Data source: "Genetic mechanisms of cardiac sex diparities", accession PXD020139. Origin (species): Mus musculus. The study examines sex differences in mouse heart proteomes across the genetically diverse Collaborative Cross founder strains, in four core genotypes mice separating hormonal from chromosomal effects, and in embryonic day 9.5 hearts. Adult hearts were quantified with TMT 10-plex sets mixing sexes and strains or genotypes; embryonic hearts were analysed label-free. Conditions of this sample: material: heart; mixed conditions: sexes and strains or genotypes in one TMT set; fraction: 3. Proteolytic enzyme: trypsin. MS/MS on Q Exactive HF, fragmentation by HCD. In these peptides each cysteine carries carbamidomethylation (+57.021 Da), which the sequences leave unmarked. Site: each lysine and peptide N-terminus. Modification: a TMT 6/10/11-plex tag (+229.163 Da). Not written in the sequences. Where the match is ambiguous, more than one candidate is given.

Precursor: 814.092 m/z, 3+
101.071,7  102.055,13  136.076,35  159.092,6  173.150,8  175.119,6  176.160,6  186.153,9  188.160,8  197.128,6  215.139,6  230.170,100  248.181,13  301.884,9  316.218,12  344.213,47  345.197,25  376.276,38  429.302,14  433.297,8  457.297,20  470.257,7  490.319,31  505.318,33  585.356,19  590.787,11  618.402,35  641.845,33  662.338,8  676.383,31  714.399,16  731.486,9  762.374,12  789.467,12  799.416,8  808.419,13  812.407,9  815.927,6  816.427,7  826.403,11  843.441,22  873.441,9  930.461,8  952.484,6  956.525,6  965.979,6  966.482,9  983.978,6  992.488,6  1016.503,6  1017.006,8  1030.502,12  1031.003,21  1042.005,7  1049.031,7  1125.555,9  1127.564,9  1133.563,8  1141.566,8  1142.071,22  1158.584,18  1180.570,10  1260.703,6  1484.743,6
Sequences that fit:
* NLQEEISDLTEQLGEGGK, carrying a sodium ion in place of a proton (+21.982 Da) at an undetermined site (prob. 90%)
Source protein: Myosin-6 (Myh6, Q02566) | Position in protein: 1506-1523 | Species: Mus musculus | Neutral mass: 2439.254 Da
Assigned peaks:
m/z 376.276: y1
m/z 433.297: y2
m/z 490.319: y3
m/z 676.383: y5
m/z 789.467: y6
m/z 641.845: y10²⁺
m/z 1484.743: y12
m/z 799.416: y13²⁺
m/z 992.488: y16²⁺
m/z 1049.031: y17²⁺
m/z 344.213: b1
m/z 457.297: b2
m/z 585.356: b3
m/z 714.399: b4
m/z 843.441: b5
m/z 956.525: b6
m/z 1158.584: b8
m/z 983.978: y16-NH3²⁺
m/z 1141.566: b8-NH3
m/z 316.218: a1
m/z 429.302: a2
m/z 808.419: precursor-NH3³⁺
m/z 197.128: int. LT-H2O
m/z 215.139: int. LT
m/z 101.071: imm Q
m/z 102.055: imm E
m/z 230.170: intact tag